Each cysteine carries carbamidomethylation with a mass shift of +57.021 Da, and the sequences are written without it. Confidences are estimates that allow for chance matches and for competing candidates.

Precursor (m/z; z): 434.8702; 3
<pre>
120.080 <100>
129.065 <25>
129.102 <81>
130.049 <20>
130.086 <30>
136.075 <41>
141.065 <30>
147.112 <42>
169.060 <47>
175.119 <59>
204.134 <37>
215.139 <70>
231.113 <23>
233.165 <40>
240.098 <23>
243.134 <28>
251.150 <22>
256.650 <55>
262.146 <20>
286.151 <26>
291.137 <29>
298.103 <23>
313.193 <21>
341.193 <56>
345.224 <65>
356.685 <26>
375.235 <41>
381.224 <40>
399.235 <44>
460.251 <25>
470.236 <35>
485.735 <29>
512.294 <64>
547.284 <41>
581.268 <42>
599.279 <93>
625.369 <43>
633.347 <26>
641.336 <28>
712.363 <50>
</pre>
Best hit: EGEQFLEEHGK
Confidence: confident, 99%
PTMs: none
Mass error: -0.0 ppm
Explained intensity: 44%
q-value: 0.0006
Matched peaks: 120.080 is imm. F; 129.102 is y1-H2O+; 130.086 is y1-NH3+; 147.112 is y1+; 169.060 is b2-H2O+; 204.134 is y2+; 291.137 is y5-H2O++; 298.103 is b3-H2O+; 341.193 is y3+; 356.685 is y6++; 470.236 is y4+; 485.735 is y8-NH3++; 581.268 is y5-H2O+; 599.279 is y5+; 712.363 is y6+

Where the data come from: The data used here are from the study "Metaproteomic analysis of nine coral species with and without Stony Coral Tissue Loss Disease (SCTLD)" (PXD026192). Recorded for this sample: organism: Dichocoenia stokesii; material: coral nubbin (tissue with skeleton). Digest: trypsin. The data come from Orbitrap Fusion Lumos.